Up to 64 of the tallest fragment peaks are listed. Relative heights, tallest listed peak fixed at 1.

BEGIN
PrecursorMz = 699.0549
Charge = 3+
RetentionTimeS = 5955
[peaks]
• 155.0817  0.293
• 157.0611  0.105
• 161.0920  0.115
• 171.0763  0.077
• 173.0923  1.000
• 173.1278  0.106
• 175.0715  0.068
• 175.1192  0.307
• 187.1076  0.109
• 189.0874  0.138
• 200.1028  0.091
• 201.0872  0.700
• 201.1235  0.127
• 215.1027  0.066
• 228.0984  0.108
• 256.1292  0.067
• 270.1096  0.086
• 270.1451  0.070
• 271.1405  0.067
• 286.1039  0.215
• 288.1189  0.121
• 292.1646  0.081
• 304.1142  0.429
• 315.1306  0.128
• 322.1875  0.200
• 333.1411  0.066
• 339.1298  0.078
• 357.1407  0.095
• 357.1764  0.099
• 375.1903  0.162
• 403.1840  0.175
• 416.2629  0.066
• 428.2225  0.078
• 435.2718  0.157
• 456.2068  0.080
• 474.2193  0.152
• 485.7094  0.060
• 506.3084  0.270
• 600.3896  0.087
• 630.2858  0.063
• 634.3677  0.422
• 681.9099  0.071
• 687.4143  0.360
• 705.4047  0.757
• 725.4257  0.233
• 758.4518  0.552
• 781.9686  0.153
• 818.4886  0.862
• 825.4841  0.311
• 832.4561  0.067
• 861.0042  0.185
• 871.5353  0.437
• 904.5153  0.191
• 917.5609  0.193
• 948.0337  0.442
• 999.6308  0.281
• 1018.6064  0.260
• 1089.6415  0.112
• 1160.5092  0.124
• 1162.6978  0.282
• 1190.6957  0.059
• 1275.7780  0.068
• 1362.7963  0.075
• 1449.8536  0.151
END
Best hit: AESSASISSLYKIASALQLR
P(correct): 0.99
Modifications: none | Formula: C91H155N25O31 | Calculated mass: 2094.1321 Da | Bonds covered: 16 of 19 | Taxon: Myxococcus xanthus | Observed mass: 2094.143 Da
Explained peaks: 173.0923 a2 | 201.0872 b2 | 758.4518 y7 | 948.0337 y18^2+ | 871.5353 y8 | 687.4143 y6 | 825.4841 y15^2+ | 175.1192 y1 | 1162.6978 y10 | 999.6308 y9 | 725.4257 y13^2+ | 904.5153 y17^2+ | 861.0042 y16^2+ | 375.1903 internal SISS | 781.9686 y14^2+ | 1449.8536 y13 | 201.1235 internal SI | 288.1189 b3 | 173.1278 internal SI-CO | 157.0611 internal SS-H2O | 357.1407 b4-H2O | 600.3896 y5 | 270.1096 b3-H2O | 292.1646 internal YK | 681.9099 y12^2+ | 1275.7780 y11 | 175.0715 internal SS | 416.2629 y3 | 333.1411 internal SSAS
Probably mixed in: TSDVAGDGTTTATVLAQAIFR (3+), giving 189.0874 b2 | 304.1142 b3 | 322.1875 y2 | 403.1840 b4 | 435.2718 y3 | 474.2193 b5 | 506.3084 y4 | 634.3677 y5 | 705.4047 y6 | 818.4886 y7 | 917.5609 y8 | 1018.6064 y9 | 1089.6415 y10 | 1190.6957 y11

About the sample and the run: The sample was obtained from Myxococcus xanthus DK 1622. Recorded for this sample: strain: DK1622 derivative. Peptides were generated by digestion with trypsin. For these measurements the instrument was Q Exactive.